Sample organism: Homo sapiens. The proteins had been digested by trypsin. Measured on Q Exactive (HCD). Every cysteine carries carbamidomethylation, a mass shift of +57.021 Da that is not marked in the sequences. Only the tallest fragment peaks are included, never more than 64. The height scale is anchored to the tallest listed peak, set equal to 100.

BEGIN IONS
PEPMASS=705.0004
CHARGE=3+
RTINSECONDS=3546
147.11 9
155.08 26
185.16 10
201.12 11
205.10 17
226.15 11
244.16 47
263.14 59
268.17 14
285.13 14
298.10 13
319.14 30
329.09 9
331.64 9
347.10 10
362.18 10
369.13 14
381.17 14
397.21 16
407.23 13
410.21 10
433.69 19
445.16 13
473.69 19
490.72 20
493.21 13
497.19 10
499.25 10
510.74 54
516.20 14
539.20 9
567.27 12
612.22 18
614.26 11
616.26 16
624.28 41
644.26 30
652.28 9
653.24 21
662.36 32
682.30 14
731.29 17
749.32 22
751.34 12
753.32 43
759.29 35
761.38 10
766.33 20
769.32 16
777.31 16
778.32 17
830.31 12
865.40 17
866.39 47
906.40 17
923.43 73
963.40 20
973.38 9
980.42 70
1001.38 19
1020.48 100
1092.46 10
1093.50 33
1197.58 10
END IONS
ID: NPSGHCLVDLPGLEGCYPK (prob. 99%)
Modifications: only the fixed ones
Formula: C91H141N25O29S2
Mass error: +1.2 ppm
Matched intensity: 52%
Taxon: Homo sapiens
Precursor neutral mass: 2111.979 Da
Fragment matches: 147.11 -> y1 | 155.08 -> internal PG | 226.15 -> y2-H2O | 244.16 -> y2 | 268.17 -> internal LPG | 298.10 -> internal HC | 329.09 -> internal EGC-H2O | 347.10 -> internal EGC | 397.21 -> internal PGLE | 407.23 -> y3 | 490.72 -> b9^2 | 493.21 -> b5 | 510.74 -> y9^2 | 614.26 -> internal PGLEGC | 624.28 -> y5 | 652.28 -> internal PSGHCL | 653.24 -> b6 | 753.32 -> y6 | 766.33 -> b7 | 865.40 -> b8 | 906.40 -> y8-NH3 | 923.43 -> y8 | 963.40 -> b9-NH3 | 980.42 -> b9 | 1020.48 -> y9 | 1093.50 -> b10